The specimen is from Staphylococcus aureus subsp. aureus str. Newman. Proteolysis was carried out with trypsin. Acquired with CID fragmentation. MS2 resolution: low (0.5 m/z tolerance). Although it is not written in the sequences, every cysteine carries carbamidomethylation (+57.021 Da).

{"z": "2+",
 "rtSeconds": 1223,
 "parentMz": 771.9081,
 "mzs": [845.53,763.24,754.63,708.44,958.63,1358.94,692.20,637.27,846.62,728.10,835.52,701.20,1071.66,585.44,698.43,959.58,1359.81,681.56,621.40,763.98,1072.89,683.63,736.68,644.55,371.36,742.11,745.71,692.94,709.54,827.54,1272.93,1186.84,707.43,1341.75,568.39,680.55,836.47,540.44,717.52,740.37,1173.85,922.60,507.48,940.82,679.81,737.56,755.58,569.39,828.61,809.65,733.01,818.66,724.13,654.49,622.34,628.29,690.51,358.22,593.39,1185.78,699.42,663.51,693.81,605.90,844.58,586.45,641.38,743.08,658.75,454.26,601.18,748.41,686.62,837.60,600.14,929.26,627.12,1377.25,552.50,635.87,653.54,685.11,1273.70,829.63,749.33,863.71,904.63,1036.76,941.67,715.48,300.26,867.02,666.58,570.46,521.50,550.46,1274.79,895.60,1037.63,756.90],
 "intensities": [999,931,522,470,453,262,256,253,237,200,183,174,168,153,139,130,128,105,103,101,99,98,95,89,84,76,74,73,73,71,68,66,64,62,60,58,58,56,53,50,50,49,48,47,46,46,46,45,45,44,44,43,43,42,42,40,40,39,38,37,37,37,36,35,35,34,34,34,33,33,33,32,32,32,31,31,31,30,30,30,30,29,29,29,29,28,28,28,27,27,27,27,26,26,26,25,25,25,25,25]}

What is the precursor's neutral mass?
A neutral mass of 1541.802 Da follows from (m/z − 1.00728) × 2.

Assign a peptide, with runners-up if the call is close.
AAQSNLIHSNK[Label:13C(6)15N(2)]ADR[Label:13C(6)15N(4)] (confidence 99%)

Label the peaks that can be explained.
  300.26 y2
  371.36 y3
  507.48 y4
  621.40 y5
  708.44 y6
  845.53 y7
  958.63 y8
  1071.66 y9
  1185.78 y10
  637.27 y11++
  701.20 y12++
  736.68 y13++
  358.22 b4
  585.44 b6
  698.43 b7
  835.52 b8
  922.60 b9
  1358.94 b13
  690.51 y6-H2O
  827.54 y7-H2O
  454.26 b5-H2O
  568.39 b6-NH3
  904.63 b9-H2O
  1341.75 b13-NH3
  763.24 precursor-H2O++
  586.45 b6 M+1
  622.34 y5 M+1
  699.42 b7 M+1
  709.54 y6 M+1
  828.61 y7-H2O M+1
  836.47 b8 M+1
  846.62 y7 M+1
  959.58 y8 M+1
  1359.81 b13 M+1

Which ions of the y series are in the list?
y2, y3, y4, y5, y6, y7, y8, y9, y10, y11, y12 and y13.